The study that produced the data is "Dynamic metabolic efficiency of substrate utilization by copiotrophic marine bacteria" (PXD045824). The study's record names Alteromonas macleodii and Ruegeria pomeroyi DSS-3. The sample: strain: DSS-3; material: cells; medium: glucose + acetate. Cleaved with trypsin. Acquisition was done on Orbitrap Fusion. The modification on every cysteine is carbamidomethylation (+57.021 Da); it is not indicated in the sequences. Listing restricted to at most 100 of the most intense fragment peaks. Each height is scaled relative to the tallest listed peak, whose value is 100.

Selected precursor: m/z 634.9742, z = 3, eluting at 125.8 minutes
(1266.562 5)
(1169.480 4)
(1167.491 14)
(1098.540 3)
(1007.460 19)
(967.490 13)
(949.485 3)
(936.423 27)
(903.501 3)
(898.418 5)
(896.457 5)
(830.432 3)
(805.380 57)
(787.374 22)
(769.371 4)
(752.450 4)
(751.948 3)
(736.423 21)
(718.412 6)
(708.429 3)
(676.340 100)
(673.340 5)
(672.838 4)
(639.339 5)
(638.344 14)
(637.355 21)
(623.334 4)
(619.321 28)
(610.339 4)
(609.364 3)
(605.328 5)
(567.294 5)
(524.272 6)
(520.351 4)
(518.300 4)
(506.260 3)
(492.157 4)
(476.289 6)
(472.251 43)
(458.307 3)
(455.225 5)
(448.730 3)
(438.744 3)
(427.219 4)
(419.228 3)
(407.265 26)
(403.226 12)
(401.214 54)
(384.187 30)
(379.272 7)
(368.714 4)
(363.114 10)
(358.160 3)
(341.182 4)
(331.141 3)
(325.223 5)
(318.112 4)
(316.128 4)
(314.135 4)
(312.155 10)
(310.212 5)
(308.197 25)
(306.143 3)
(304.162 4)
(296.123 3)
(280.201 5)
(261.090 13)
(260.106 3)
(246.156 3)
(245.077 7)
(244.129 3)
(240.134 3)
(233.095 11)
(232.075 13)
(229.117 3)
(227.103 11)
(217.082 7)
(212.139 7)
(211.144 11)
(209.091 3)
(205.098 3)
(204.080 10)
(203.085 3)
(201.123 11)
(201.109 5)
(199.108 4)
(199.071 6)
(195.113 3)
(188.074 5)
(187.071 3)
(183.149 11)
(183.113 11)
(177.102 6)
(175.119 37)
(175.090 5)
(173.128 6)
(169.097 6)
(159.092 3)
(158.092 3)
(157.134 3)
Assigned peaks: y6 (676.340); y7 (805.380); y3 (401.214); y4 (472.251); y1 (175.119); y3-NH3 (384.187); y5 (619.321); y8 (936.423); int(PPLV) (407.265); int(PPL) (308.197); y14^2 (787.374); b7 (736.423); b6 (637.355); y9 (1007.460); y10 (1167.491); int(CA) (232.075); int(ME) (261.090); b9 (967.490); int(EP) (227.103); b2-H2O (183.113); int(ME-CO) (233.095); b2 (201.123); int(PL) (211.144); int(PL-CO) (183.149); int(CAM) (363.114); int(CA-CO) (204.080); b3-H2O (312.155); int(SE) (217.082); int(SE-H2O) (199.071); b7-H2O (718.412); a2 (173.128); b5 (524.272); int(AP) (169.097); int(GF-CO) (177.102); int(PLV) (310.212); b8 (896.457); y4-NH3 (455.225); int(AM-CO) (175.090); y11 (1266.562); y3^2 (201.109); int(PPLVC) (567.294); int(CAME) (492.157); int(SEP) (314.135); int(EP-CO) (199.108); b4 (427.219); int(MEG) (318.112); y2 (304.162); b9-H2O (949.485); int(PP) (195.113); a7 (708.429); int(AM) (203.085); int(VCA) (331.141); a6 (609.364); b5-H2O (506.260); int(VC) (260.106); int(GF) (205.098); y1-NH3 (158.092); b10 (1098.540); int(SEP-H2O) (296.123); int(EG) (187.071); int(EP-H2O) (209.091)
Putative peptide: LSEPPLVCAMEGFAPER
Est. probability: 0.99
Mods: only the fixed ones; Chemical formula: C83H131N21O26S2; Precursor error: -0.4 ppm; Share of listed intensity explained: 82%; Bonds covered: 15 of 16; Protein: Phosphatidate cytidylyltransferase (SPO1674, Q5LSU2); Residues: 19-35; Species: Ruegeria pomeroyi; Precursor neutral mass: 1901.901 Da